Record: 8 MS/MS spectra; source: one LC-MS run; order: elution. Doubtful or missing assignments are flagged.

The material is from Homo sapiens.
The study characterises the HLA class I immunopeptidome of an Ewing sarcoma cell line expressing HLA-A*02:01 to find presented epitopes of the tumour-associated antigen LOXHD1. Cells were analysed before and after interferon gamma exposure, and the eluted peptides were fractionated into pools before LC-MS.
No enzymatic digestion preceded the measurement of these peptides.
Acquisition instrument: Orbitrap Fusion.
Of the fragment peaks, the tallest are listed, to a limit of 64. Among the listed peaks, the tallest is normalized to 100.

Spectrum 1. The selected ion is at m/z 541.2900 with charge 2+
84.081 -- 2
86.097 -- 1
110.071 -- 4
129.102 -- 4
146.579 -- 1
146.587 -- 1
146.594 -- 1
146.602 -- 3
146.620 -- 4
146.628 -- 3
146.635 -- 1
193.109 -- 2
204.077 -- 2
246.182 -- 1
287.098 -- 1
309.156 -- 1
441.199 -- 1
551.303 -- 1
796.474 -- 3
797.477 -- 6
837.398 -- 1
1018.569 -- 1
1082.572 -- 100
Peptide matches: unidentified

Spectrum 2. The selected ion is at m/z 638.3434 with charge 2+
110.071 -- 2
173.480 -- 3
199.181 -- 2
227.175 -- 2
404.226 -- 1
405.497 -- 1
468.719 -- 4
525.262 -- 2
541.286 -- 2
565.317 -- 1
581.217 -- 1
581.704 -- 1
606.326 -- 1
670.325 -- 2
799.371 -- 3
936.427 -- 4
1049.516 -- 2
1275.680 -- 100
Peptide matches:
* LLLHEEHSRAA, 99%
Annotated peaks:
110.071 -- 2 (Imm-H)
173.480 -- 3 (n/a)
199.181 -- 2 (a2)
227.175 -- 2 (b2)
404.226 -- 1 (y4)
405.497 -- 1 (n/a)
468.719 -- 4 (y8 2+)
525.262 -- 2 (y9 2+)
541.286 -- 2 (y5)
565.317 -- 1 (n/a)
581.217 -- 1 (n/a)
581.704 -- 1 (n/a)
606.326 -- 1 (n/a)
670.325 -- 2 (y6)
799.371 -- 3 (y7)
936.427 -- 4 (y8)
1049.516 -- 2 (y9)
1275.680 -- 100 (precursor)

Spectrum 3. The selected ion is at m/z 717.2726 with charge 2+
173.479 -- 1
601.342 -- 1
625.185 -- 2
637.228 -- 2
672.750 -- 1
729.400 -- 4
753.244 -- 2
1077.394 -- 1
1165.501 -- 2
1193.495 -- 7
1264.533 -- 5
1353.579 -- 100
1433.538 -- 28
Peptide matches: no reliable match

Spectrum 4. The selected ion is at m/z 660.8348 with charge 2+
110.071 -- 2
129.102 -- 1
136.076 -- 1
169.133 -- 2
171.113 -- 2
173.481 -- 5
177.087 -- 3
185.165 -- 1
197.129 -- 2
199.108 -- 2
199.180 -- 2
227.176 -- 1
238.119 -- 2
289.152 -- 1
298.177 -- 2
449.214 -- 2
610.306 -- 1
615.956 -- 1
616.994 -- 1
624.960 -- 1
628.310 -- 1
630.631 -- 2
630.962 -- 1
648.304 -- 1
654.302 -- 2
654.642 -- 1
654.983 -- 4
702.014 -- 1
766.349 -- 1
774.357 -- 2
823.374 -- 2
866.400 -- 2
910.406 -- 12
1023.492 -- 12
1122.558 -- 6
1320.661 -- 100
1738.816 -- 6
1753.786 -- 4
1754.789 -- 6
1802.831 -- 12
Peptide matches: no confident match

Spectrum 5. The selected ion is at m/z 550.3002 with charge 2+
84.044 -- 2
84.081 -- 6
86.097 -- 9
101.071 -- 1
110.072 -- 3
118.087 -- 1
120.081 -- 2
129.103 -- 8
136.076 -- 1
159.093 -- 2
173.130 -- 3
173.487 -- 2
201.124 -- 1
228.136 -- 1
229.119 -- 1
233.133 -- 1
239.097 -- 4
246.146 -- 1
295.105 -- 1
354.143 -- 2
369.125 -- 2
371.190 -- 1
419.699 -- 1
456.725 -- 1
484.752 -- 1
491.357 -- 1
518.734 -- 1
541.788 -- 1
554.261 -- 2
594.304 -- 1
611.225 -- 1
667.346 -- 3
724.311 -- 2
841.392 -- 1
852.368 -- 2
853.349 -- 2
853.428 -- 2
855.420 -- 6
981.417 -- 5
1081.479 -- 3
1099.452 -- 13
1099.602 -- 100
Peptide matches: no reliable match

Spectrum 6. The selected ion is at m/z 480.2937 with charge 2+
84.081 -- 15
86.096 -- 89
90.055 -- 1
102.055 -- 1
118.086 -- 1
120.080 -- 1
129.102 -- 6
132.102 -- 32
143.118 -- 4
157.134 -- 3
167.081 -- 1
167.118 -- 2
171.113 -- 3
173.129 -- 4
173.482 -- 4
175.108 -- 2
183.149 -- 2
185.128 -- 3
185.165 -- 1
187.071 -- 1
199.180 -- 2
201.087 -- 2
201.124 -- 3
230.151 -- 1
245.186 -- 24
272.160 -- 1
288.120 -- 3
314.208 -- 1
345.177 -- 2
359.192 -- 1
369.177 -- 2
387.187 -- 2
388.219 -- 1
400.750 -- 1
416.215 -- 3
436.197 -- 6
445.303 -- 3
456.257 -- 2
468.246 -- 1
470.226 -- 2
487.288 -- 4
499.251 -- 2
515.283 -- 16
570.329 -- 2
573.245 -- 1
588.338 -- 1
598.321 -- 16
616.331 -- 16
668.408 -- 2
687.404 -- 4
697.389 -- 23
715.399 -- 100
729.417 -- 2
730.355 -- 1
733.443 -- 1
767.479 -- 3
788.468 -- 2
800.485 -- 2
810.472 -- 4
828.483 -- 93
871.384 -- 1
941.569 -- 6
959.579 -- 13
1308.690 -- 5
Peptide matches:
* KTDAVTVLL, 95%
Annotated peaks:
84.081 -- 15 (Imm-K-NH3)
86.096 -- 89 (Imm-L/I)
90.055 -- 1 (n/a)
102.055 -- 1 (n/a)
118.086 -- 1 (n/a)
120.080 -- 1 (n/a)
129.102 -- 6 (n/a)
132.102 -- 32 (y1)
143.118 -- 4 (int. AV-CO)
157.134 -- 3 (n/a)
167.081 -- 1 (n/a)
167.118 -- 2 (n/a)
171.113 -- 3 (int. AV)
173.129 -- 4 (int. VT-CO)
173.482 -- 4 (n/a)
175.108 -- 2 (n/a)
183.149 -- 2 (n/a)
185.128 -- 3 (n/a)
185.165 -- 1 (n/a)
187.071 -- 1 (int. DA)
199.180 -- 2 (n/a)
201.087 -- 2 (n/a)
201.124 -- 3 (int. VT)
230.151 -- 1 (b2)
245.186 -- 24 (y2)
272.160 -- 1 (int. AVT)
288.120 -- 3 (int. TDA)
314.208 -- 1 (int. TVL)
345.177 -- 2 (b3)
359.192 -- 1 (n/a)
369.177 -- 2 (n/a)
387.187 -- 2 (int. TDAV)
388.219 -- 1 (a4)
400.750 -- 1 (n/a)
416.215 -- 3 (b4)
436.197 -- 6 (n/a)
445.303 -- 3 (y4)
456.257 -- 2 (n/a)
468.246 -- 1 (n/a)
470.226 -- 2 (n/a)
487.288 -- 4 (a5)
499.251 -- 2 (n/a)
515.283 -- 16 (b5)
570.329 -- 2 (n/a)
573.245 -- 1 (n/a)
588.338 -- 1 (a6)
598.321 -- 16 (b6-H2O)
616.331 -- 16 (b6)
668.408 -- 2 (n/a)
687.404 -- 4 (a7)
697.389 -- 23 (b7-H2O)
715.399 -- 100 (b7)
729.417 -- 2 (n/a)
730.355 -- 1 (n/a)
733.443 -- 1 (n/a)
767.479 -- 3 (n/a)
788.468 -- 2 (n/a)
800.485 -- 2 (a8)
810.472 -- 4 (b8-H2O)
828.483 -- 93 (b8)
871.384 -- 1 (n/a)
941.569 -- 6 (n/a)
959.579 -- 13 (precursor)
1308.690 -- 5 (n/a)

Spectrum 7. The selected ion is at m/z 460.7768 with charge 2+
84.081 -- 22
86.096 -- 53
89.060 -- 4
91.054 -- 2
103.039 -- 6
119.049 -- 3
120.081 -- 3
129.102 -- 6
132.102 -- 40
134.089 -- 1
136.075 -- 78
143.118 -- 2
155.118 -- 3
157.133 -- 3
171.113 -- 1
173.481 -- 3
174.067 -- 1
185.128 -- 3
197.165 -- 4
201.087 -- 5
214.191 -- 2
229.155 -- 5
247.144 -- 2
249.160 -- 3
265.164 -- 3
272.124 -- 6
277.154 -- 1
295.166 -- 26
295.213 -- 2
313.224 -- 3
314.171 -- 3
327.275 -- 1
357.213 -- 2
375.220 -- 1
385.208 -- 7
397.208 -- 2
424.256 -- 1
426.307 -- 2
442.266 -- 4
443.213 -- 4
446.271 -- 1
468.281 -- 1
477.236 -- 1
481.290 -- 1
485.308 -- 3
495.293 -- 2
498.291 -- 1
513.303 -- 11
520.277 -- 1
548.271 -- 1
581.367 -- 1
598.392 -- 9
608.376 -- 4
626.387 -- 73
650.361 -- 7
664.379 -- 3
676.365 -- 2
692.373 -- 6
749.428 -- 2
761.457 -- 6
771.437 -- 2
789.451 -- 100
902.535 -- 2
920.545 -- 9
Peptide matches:
* KLAEALYI, 90%
Annotated peaks:
84.081 -- 22 (Imm-K-NH3)
86.096 -- 53 (Imm-L/I)
89.060 -- 4 (n/a)
91.054 -- 2 (n/a)
103.039 -- 6 (n/a)
119.049 -- 3 (n/a)
120.081 -- 3 (n/a)
129.102 -- 6 (n/a)
132.102 -- 40 (y1)
134.089 -- 1 (n/a)
136.075 -- 78 (Imm-Y)
143.118 -- 2 (n/a)
155.118 -- 3 (n/a)
157.133 -- 3 (int. LA-CO)
171.113 -- 1 (n/a)
173.481 -- 3 (n/a)
174.067 -- 1 (n/a)
185.128 -- 3 (int. LA)
197.165 -- 4 (n/a)
201.087 -- 5 (int. AE)
214.191 -- 2 (a2)
229.155 -- 5 (n/a)
247.144 -- 2 (n/a)
249.160 -- 3 (n/a)
265.164 -- 3 (n/a)
272.124 -- 6 (int. AEA)
277.154 -- 1 (y2-H2O)
295.166 -- 26 (y2)
295.213 -- 2 (b3-H2O)
313.224 -- 3 (b3)
314.171 -- 3 (int. LAE)
327.275 -- 1 (n/a)
357.213 -- 2 (n/a)
375.220 -- 1 (n/a)
385.208 -- 7 (int. LAEA)
397.208 -- 2 (n/a)
424.256 -- 1 (b4-H2O)
426.307 -- 2 (n/a)
442.266 -- 4 (b4)
443.213 -- 4 (n/a)
446.271 -- 1 (n/a)
468.281 -- 1 (n/a)
477.236 -- 1 (int. EALY)
481.290 -- 1 (n/a)
485.308 -- 3 (a5)
495.293 -- 2 (b5-H2O)
498.291 -- 1 (n/a)
513.303 -- 11 (b5)
520.277 -- 1 (n/a)
548.271 -- 1 (n/a)
581.367 -- 1 (n/a)
598.392 -- 9 (a6)
608.376 -- 4 (b6-H2O)
626.387 -- 73 (b6)
650.361 -- 7 (n/a)
664.379 -- 3 (n/a)
676.365 -- 2 (n/a)
692.373 -- 6 (n/a)
749.428 -- 2 (n/a)
761.457 -- 6 (a7)
771.437 -- 2 (b7-H2O)
789.451 -- 100 (b7)
902.535 -- 2 (n/a)
920.545 -- 9 (precursor)

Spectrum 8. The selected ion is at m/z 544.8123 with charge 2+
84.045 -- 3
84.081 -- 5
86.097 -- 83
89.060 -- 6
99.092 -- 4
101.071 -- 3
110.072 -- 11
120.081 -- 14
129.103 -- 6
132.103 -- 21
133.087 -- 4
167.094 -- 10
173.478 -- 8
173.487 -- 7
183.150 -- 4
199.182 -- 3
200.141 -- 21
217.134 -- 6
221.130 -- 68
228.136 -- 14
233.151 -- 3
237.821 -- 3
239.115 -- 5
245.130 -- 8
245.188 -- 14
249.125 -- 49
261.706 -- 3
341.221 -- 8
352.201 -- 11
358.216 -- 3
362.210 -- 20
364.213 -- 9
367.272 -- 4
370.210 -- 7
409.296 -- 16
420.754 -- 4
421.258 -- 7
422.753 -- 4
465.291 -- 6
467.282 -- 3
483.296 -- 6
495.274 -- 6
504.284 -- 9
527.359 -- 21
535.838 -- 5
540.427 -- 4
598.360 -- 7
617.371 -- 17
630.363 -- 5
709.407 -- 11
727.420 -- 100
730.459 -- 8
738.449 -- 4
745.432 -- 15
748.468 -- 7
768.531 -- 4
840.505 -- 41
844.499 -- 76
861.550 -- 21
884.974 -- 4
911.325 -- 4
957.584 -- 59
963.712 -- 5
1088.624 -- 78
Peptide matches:
* TFLPFIHTI, 99%
Annotated peaks:
84.045 -- 3 (n/a)
84.081 -- 5 (n/a)
86.097 -- 83 (Imm-L/I)
89.060 -- 6 (n/a)
99.092 -- 4 (n/a)
101.071 -- 3 (n/a)
110.072 -- 11 (Imm-H)
120.081 -- 14 (Imm-F)
129.103 -- 6 (n/a)
132.103 -- 21 (y1)
133.087 -- 4 (n/a)
167.094 -- 10 (n/a)
173.478 -- 8 (n/a)
173.487 -- 7 (n/a)
183.150 -- 4 (n/a)
199.182 -- 3 (n/a)
200.141 -- 21 (n/a)
217.134 -- 6 (int. PF-CO)
221.130 -- 68 (a2)
228.136 -- 14 (n/a)
233.151 -- 3 (y2)
237.821 -- 3 (n/a)
239.115 -- 5 (int. HT)
245.130 -- 8 (int. PF)
245.188 -- 14 (n/a)
249.125 -- 49 (b2)
261.706 -- 3 (n/a)
341.221 -- 8 (n/a)
352.201 -- 11 (y3-H2O)
358.216 -- 3 (int. FLP)
362.210 -- 20 (b3)
364.213 -- 9 (y6 2+)
367.272 -- 4 (n/a)
370.210 -- 7 (y3)
409.296 -- 16 (n/a)
420.754 -- 4 (y7 2+)
421.258 -- 7 (n/a)
422.753 -- 4 (n/a)
465.291 -- 6 (n/a)
467.282 -- 3 (n/a)
483.296 -- 6 (y4)
495.274 -- 6 (int. PFIH)
504.284 -- 9 (n/a)
527.359 -- 21 (n/a)
535.838 -- 5 (n/a)
540.427 -- 4 (n/a)
598.360 -- 7 (n/a)
617.371 -- 17 (n/a)
630.363 -- 5 (y5)
709.407 -- 11 (y6-H2O)
727.420 -- 100 (y6)
730.459 -- 8 (n/a)
738.449 -- 4 (n/a)
745.432 -- 15 (n/a)
748.468 -- 7 (n/a)
768.531 -- 4 (n/a)
840.505 -- 41 (y7)
844.499 -- 76 (n/a)
861.550 -- 21 (n/a)
884.974 -- 4 (n/a)
911.325 -- 4 (n/a)
957.584 -- 59 (n/a)
963.712 -- 5 (n/a)
1088.624 -- 78 (precursor)